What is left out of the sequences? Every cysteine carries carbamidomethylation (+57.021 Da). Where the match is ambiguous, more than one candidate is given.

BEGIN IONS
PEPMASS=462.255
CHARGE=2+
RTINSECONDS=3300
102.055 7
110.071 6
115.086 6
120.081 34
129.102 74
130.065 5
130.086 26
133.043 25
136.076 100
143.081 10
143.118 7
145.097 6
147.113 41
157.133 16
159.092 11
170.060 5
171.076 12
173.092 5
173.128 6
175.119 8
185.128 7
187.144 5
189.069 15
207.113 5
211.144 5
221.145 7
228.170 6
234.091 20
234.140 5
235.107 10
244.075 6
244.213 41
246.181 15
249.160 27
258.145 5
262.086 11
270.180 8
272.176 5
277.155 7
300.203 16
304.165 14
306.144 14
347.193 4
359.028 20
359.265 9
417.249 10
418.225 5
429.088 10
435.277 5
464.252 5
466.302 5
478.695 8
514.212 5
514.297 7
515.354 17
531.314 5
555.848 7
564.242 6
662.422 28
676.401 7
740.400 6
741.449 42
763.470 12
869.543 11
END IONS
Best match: CTFGVLVK
Chance of being right: 0.99
Modified residues: only the fixed ones
Theoretical neutral mass: 922.4946 Da
Explained intensity: 41%
Protein match: Fe-hydrogenase, putative (EHI_073390, C4LXK4)
Position in protein: 35-42
Organism: Entamoeba histolytica
Order not shown by the fragments: G4-V5
Peaks accounted for: 120.081 imm. F, 129.102 y1-H2O, 130.086 y1-NH3, 133.043 a1, 147.113 y1, 228.170 y2-H2O, 234.091 a2, 244.075 b2-H2O, 246.181 y2, 262.086 b2, 270.180 internal GVL, 304.165 internal FGV, 306.144 internal TFG, 359.265 y3, 417.249 internal FGVL, 515.354 y5, 662.422 y6, 763.470 y7
Likely also present: IYAAVKPLLAAEK [z=3] - 277.155 b2, 347.193 y3, 531.314 y5, 741.449 y7, 869.543 y8

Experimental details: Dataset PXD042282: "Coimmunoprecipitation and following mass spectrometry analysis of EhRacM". Sample source (organism): Entamoeba histolytica HM-1:IMSS. Recorded for this sample: strain: HM-1:IMSS; material: trophozoites; genotype: empty vector (pEhEx-HA mock); treatment: DSP crosslinking; medium: BIS medium; extract: anti-HA co-immunoprecipitation eluate. Protease: trypsin. The instrument was Orbitrap Fusion Lumos.